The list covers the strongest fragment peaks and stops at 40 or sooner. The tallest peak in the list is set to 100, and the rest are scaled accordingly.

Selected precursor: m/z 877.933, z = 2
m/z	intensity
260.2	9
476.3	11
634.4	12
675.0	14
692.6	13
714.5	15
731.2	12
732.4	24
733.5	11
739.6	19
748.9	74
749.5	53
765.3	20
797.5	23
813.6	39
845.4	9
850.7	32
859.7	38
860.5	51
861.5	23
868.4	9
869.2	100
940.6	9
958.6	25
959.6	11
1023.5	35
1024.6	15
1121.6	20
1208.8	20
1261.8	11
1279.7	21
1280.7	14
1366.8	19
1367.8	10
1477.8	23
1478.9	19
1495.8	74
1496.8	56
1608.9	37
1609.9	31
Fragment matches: 260.2: y2+ +LK, 476.3: y4+ +SQ(+0.98), 634.4: y6+ +SA, 797.5: y7+ +Y, 1023.5: y9+ +PE, 692.6: y12++ +GFR, 1496.8: y13+ +L, 813.6: y14++ +E, 732.4: b6+, 958.6: b8+ +PE, 1121.6: b9+ +Y, 1279.7: b11+ +SA, 1495.8: b13+ +SQ(+0.98), 1608.9: b14+ +L, 714.5: b6-H2O+, 940.6: b8-H2O+, 1261.8: b11-H2O+, 1477.8: b13-H2O+, 1366.8: b12+ or y12-NH3+, 869.2: prec-H2O++, 733.5: b6+ 13C, 959.6: b8+ 13C, 1024.6: y9+ 13C, 1280.7: b11+ 13C, 1609.9: b14+ 13C
Candidates:
1. EELGFRPEYSASQ(+0.98)LK (confidence 0.95)
Mods: deamidation on Q13
Molecular formula: C78H119N19O27
Theoretical neutral mass: 1753.8523 Da
Neutral mass: 1753.851 Da

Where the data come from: Source species: Homo sapiens. Sample details: strain: HEK293T; material: cells; treatment: bait: MALAT1-targeting guide RNA; method: CARPID proximity labelling, LC-MS/MS. Proteins were cut into peptides with trypsin. Fragment m/z values are accurate only to about 0.5.